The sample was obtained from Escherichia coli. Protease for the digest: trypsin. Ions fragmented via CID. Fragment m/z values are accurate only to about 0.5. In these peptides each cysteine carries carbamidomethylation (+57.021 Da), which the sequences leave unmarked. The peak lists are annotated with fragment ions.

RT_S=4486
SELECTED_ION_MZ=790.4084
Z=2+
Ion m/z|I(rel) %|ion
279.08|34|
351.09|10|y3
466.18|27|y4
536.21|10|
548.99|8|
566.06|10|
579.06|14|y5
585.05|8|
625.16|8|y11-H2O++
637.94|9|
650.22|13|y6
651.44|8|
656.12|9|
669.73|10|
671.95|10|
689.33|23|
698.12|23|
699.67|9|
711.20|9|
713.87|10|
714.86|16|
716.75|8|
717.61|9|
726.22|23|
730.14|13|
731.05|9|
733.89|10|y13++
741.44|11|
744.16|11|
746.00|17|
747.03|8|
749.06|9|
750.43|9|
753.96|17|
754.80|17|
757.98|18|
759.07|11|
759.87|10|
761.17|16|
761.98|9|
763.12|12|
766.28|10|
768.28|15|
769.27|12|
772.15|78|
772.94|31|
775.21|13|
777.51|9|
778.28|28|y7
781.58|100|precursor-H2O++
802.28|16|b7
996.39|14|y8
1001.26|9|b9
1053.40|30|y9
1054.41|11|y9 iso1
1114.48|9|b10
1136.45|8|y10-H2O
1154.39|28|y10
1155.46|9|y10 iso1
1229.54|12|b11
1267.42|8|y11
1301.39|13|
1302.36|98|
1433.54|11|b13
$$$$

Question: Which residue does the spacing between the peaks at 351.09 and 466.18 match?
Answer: Here the gap is 115.09, a match for aspartate (D) with its residue mass of 115.03.

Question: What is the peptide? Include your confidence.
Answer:
1) LAQLTGW[Dioxidation]QAIDGFK [high]

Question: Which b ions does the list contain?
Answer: b7, b9, b10, b11 and b13.

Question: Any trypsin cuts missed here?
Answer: It has none.